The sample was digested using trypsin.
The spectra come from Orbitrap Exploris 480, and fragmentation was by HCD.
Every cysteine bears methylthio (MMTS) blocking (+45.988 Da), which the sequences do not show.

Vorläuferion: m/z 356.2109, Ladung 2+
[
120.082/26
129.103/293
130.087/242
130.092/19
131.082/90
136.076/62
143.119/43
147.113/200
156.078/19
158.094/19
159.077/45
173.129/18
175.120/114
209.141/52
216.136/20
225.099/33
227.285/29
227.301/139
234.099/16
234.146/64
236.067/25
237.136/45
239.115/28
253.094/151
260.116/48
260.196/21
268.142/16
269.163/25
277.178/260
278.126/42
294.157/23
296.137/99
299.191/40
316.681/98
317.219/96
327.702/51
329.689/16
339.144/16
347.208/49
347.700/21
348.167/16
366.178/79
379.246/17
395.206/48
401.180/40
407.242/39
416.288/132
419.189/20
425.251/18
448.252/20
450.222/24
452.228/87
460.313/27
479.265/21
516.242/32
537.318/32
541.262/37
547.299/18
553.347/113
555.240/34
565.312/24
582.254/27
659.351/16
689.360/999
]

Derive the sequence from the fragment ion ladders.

The precursor m/z of 356.2109 at charge 2+ translates to a neutral mass of 710.407 Da.

y series from the C-terminal end, starting value H2O + H+ (19.018):
y1 147.113: +128.095 = K
y2 260.196: +113.083 = L/I
y3 317.219: +57.023 = G
y4 416.288: +99.069 = V
y5 553.347: +137.059 = H
Going from the last y ion to the whole peptide (MH+): 158.07 = possibly A + S, or G + T

The b series goes from the N-terminus, and its starting value is a proton (1.007):
b2 159.077: +158.070 = possibly A + S, or G + T
b3 296.137: +137.060 = H
b4 395.206: +99.069 = V
b5 452.228: +57.022 = G
b6 565.312: +113.084 = L/I
Difference between MH+ less water and the last b ion: 128.09 = K

Together the steps give <gap 158.070>HVGLK, with each open stretch written as its mass. I and L are not distinguished.

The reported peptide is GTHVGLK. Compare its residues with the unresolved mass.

Gap 158.070 -> GT (158.069)
The whole peptide comes to 710.408 Da, against 710.407 measured.

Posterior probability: 0.99
Fragment annotation: 147.113 -> y1+, 260.196 -> y2+, 317.219 -> y3+, 416.288 -> y4+, 553.347 -> y5+, 277.178 -> y5++, 327.702 -> y6++, 159.077 -> b2+, 296.137 -> b3+, 395.206 -> b4+, 452.228 -> b5+, 565.312 -> b6+, 129.103 -> y1-H2O+, 130.087 -> y1-NH3+, 278.126 -> b3-H2O+, 547.299 -> b6-H2O+, 131.082 -> a2+, 268.142 -> a3+, 537.318 -> a6+, 347.208 -> parent-H2O++, 347.700 -> parent-NH3++, 294.157 -> HVG internal, 407.242 -> HVGL internal